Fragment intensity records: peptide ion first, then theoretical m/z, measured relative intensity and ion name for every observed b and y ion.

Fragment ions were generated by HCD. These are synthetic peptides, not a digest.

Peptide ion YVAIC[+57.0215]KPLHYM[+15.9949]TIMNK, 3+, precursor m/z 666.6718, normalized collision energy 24
mz=263.139 | intensity=29 | ion=b2 / mz=334.176 | intensity=17 | ion=b3 / mz=527.246 | intensity=3 | ion=y8++ / mz=541.794 | intensity=3 | ion=b9++ / mz=623.326 | intensity=4 | ion=b10++ / mz=632.315 | intensity=6 | ion=y10++ / mz=696.362 | intensity=8 | ion=y11++ / mz=753.363 | intensity=5 | ion=y6
mz=776.378 | intensity=31 | ion=y12++ / mz=832.920 | intensity=19 | ion=y13++ / mz=868.438 | intensity=100 | ion=y14++ / mz=916.427 | intensity=6 | ion=y7 / mz=917.972 | intensity=6 | ion=y15++ / mz=1263.622 | intensity=5 | ion=y10 / mz=1551.748 | intensity=2 | ion=y12

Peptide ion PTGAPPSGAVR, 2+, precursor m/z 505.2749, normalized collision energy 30
mz=175.119 | intensity=8 | ion=y1 / mz=199.108 | intensity=17 | ion=b2 / mz=256.129 | intensity=20 | ion=b3 / mz=293.669 | intensity=2 | ion=y6++ / mz=327.166 | intensity=44 | ion=b4 / mz=342.195 | intensity=39 | ion=y7++ / mz=424.219 | intensity=3 | ion=b5 / mz=586.331 | intensity=19 | ion=y6
mz=608.304 | intensity=5 | ion=b7 / mz=683.383 | intensity=100 | ion=y7 / mz=754.421 | intensity=6 | ion=y8 / mz=811.442 | intensity=41 | ion=y9 / mz=912.490 | intensity=23 | ion=y10

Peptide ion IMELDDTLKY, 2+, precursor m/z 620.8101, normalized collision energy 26
mz=182.081 | intensity=13 | ion=y1 / mz=245.132 | intensity=39 | ion=b2 / mz=310.176 | intensity=12 | ion=y2 / mz=374.174 | intensity=20 | ion=b3 / mz=423.260 | intensity=3 | ion=y3 / mz=487.258 | intensity=3 | ion=b4 / mz=498.748 | intensity=1 | ion=y8++ / mz=524.308 | intensity=4 | ion=y4
mz=564.268 | intensity=11 | ion=y9++ / mz=602.285 | intensity=2 | ion=b5 / mz=639.335 | intensity=6 | ion=y5 / mz=717.312 | intensity=1 | ion=b6 / mz=754.362 | intensity=19 | ion=y6 / mz=818.360 | intensity=6 | ion=b7 / mz=867.446 | intensity=28 | ion=y7 / mz=931.444 | intensity=5 | ion=b8
mz=996.488 | intensity=100 | ion=y8 / mz=1127.529 | intensity=34 | ion=y9

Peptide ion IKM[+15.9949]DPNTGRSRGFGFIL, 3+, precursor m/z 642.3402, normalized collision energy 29
mz=132.102 | intensity=18 | ion=y1 / mz=242.186 | intensity=13 | ion=b2 / mz=245.186 | intensity=4 | ion=y2 / mz=504.249 | intensity=7 | ion=b4 / mz=711.386 | intensity=100 | ion=y13++ / mz=767.383 | intensity=3 | ion=b14++ / mz=768.900 | intensity=16 | ion=y14++ / mz=840.917 | intensity=5 | ion=b15++
mz=842.417 | intensity=54 | ion=y15++ / mz=897.459 | intensity=5 | ion=b16++ / mz=906.465 | intensity=10 | ion=y16++

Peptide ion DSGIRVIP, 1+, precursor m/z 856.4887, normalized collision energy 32
mz=116.071 | intensity=2 | ion=y1 / mz=229.155 | intensity=1 | ion=y2 / mz=260.088 | intensity=3 | ion=b3 / mz=373.172 | intensity=8 | ion=b4 / mz=484.324 | intensity=3 | ion=y4 / mz=529.273 | intensity=22 | ion=b5 / mz=628.341 | intensity=10 | ion=b6 / mz=654.430 | intensity=3 | ion=y6
mz=741.462 | intensity=100 | ion=y7

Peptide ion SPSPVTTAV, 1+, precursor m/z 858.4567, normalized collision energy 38
mz=118.086 | intensity=2 | ion=y1 / mz=185.092 | intensity=100 | ion=b2 / mz=189.123 | intensity=15 | ion=y2 / mz=272.124 | intensity=41 | ion=b3 / mz=290.171 | intensity=3 | ion=y3 / mz=369.177 | intensity=30 | ion=b4 / mz=391.219 | intensity=4 | ion=y4 / mz=468.245 | intensity=20 | ion=b5
mz=587.340 | intensity=6 | ion=y6 / mz=670.341 | intensity=1 | ion=b7 / mz=741.378 | intensity=1 | ion=b8

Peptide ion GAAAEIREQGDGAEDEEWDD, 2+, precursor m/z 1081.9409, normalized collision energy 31
mz=200.103 | intensity=52 | ion=b3 / mz=249.072 | intensity=33 | ion=y2 / mz=400.183 | intensity=28 | ion=b5 / mz=435.151 | intensity=48 | ion=y3 / mz=669.368 | intensity=37 | ion=b7 / mz=798.410 | intensity=34 | ion=b8 / mz=926.469 | intensity=100 | ion=b9 / mz=983.490 | intensity=29 | ion=b10
mz=1098.517 | intensity=97 | ion=b11 / mz=1226.576 | intensity=28 | ion=b13 / mz=1355.619 | intensity=65 | ion=b14 / mz=1470.646 | intensity=56 | ion=b15 / mz=1599.688 | intensity=33 | ion=b16 / mz=1728.731 | intensity=72 | ion=b17

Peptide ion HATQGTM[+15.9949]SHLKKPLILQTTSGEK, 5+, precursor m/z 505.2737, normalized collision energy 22
mz=209.103 | intensity=8 | ion=b2 / mz=210.608 | intensity=6 | ion=y4++ / mz=219.608 | intensity=7 | ion=b4++ / mz=248.119 | intensity=6 | ion=b5++ / mz=261.132 | intensity=6 | ion=y5++ / mz=298.643 | intensity=10 | ion=b6++ / mz=311.656 | intensity=9 | ion=y6++ / mz=333.177 | intensity=17 | ion=y3
mz=420.209 | intensity=100 | ion=y4 / mz=438.210 | intensity=6 | ion=b4 / mz=446.231 | intensity=6 | ion=b12+++ / mz=521.257 | intensity=42 | ion=y5 / mz=591.666 | intensity=24 | ion=b16+++ / mz=622.304 | intensity=50 | ion=y6 / mz=634.352 | intensity=23 | ion=b17+++ / mz=643.028 | intensity=13 | ion=y17+++
mz=668.035 | intensity=37 | ion=b18+++ / mz=695.717 | intensity=45 | ion=y19+++ / mz=750.363 | intensity=11 | ion=y7

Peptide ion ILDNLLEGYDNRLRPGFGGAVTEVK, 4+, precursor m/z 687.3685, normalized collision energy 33
mz=147.113 | intensity=56 | ion=y1 / mz=227.175 | intensity=40 | ion=b2 / mz=246.181 | intensity=75 | ion=y2 / mz=342.202 | intensity=8 | ion=b3 / mz=375.224 | intensity=3 | ion=y3 / mz=456.245 | intensity=16 | ion=b4 / mz=476.271 | intensity=11 | ion=y4 / mz=534.302 | intensity=11 | ion=y15+++
mz=569.329 | intensity=7 | ion=b5 / mz=575.340 | intensity=2 | ion=y5 / mz=626.999 | intensity=2 | ion=y17+++ / mz=646.006 | intensity=15 | ion=y18+++ / mz=689.020 | intensity=22 | ion=y19+++ / mz=726.715 | intensity=50 | ion=y20+++ / mz=764.410 | intensity=15 | ion=y21+++ / mz=765.402 | intensity=8 | ion=b13++
mz=791.417 | intensity=2 | ion=b22+++ / mz=800.950 | intensity=15 | ion=y15++ / mz=802.424 | intensity=36 | ion=y22+++ / mz=840.766 | intensity=100 | ion=y23+++ / mz=858.463 | intensity=3 | ion=y16++ / mz=867.454 | intensity=3 | ion=b24+++ / mz=878.461 | intensity=52 | ion=y24+++ / mz=939.995 | intensity=2 | ion=y17++
mz=964.510 | intensity=3 | ion=y10 / mz=968.505 | intensity=16 | ion=y18++ / mz=1033.027 | intensity=9 | ion=y19++ / mz=1051.045 | intensity=2 | ion=b19++ / mz=1061.563 | intensity=8 | ion=y11 / mz=1086.563 | intensity=3 | ion=b20++ / mz=1089.569 | intensity=9 | ion=y20++ / mz=1146.111 | intensity=4 | ion=y21++
mz=1260.611 | intensity=2 | ion=b11

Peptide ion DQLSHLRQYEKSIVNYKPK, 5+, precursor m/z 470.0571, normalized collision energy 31
mz=147.113 | intensity=47 | ion=y1 / mz=244.093 | intensity=82 | ion=b2 / mz=244.166 | intensity=100 | ion=y2 / mz=268.166 | intensity=15 | ion=y4++ / mz=325.187 | intensity=10 | ion=y5++ / mz=372.261 | intensity=30 | ion=y3 / mz=374.721 | intensity=24 | ion=y6++ / mz=431.263 | intensity=11 | ion=y7++
mz=474.779 | intensity=12 | ion=y8++ / mz=489.759 | intensity=9 | ion=b8++ / mz=535.324 | intensity=44 | ion=y4 / mz=551.642 | intensity=14 | ion=y13+++ / mz=589.337 | intensity=35 | ion=y14+++ / mz=635.023 | intensity=34 | ion=y15+++ / mz=649.367 | intensity=80 | ion=y5 / mz=664.034 | intensity=47 | ion=y16+++
mz=748.435 | intensity=34 | ion=y6

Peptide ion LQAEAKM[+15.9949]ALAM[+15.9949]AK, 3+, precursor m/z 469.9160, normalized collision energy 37
mz=147.113 | intensity=63 | ion=y1 / mz=218.150 | intensity=76 | ion=y2 / mz=242.150 | intensity=100 | ion=b2 / mz=313.187 | intensity=15 | ion=b3 / mz=365.185 | intensity=54 | ion=y3 / mz=436.222 | intensity=82 | ion=y4 / mz=448.241 | intensity=22 | ion=y8++ / mz=483.759 | intensity=38 | ion=y9++
mz=548.280 | intensity=5 | ion=y10++ / mz=549.307 | intensity=50 | ion=y5 / mz=583.799 | intensity=22 | ion=y11++ / mz=620.344 | intensity=76 | ion=y6 / mz=895.474 | intensity=7 | ion=y8